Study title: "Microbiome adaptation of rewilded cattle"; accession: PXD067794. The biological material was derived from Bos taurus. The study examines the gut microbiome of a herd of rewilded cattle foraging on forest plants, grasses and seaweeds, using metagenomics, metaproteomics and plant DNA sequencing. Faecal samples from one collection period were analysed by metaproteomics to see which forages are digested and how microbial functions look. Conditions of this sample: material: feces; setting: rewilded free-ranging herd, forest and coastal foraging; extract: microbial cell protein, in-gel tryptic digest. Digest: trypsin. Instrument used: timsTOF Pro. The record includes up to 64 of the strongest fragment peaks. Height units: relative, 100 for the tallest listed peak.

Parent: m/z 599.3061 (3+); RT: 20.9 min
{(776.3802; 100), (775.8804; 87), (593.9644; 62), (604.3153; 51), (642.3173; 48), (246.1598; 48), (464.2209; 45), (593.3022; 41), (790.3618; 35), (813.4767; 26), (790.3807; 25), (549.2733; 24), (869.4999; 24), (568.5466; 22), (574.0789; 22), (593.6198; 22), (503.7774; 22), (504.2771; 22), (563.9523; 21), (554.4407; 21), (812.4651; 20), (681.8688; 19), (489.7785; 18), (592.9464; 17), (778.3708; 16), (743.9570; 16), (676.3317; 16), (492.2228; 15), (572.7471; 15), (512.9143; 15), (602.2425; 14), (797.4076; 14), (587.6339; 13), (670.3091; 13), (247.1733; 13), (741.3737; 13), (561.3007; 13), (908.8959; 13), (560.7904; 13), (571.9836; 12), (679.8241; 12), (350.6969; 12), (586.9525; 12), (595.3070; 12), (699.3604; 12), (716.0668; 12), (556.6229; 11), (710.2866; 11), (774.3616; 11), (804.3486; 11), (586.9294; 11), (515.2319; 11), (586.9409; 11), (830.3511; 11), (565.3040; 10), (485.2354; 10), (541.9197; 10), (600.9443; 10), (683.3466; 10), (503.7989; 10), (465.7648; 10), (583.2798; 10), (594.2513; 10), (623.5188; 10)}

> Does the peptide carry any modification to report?
Negative.

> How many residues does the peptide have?
Residue count: 16.

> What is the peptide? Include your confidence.
RIQDSVLGHNSVEDAR, 0.99

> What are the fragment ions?
y2 246.1598 | y6 676.3317 | y7 790.3618 | y8++ 464.2209 | y10++ 549.2733 | y12++ 642.3173 | b7 812.4651 | b8 869.4999 | b9++ 503.7774 | b10++ 560.7904 | b11++ 604.3153 | b14++ 775.8804 | b5-NH3 583.2798 | b11-H2O++ 595.3070 | p-H2O+++ 593.3022 | p-NH3+++ 593.6198 | b9++ isotope 504.2771 | b14++ isotope 776.3802

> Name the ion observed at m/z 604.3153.
m/z: 604.3153 | Ion: b11++ | Description: the first 11 residues (RIQDSVLGHNS), charge 2+

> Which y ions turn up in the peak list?
y2, y6, y7, y8, y10 and y12.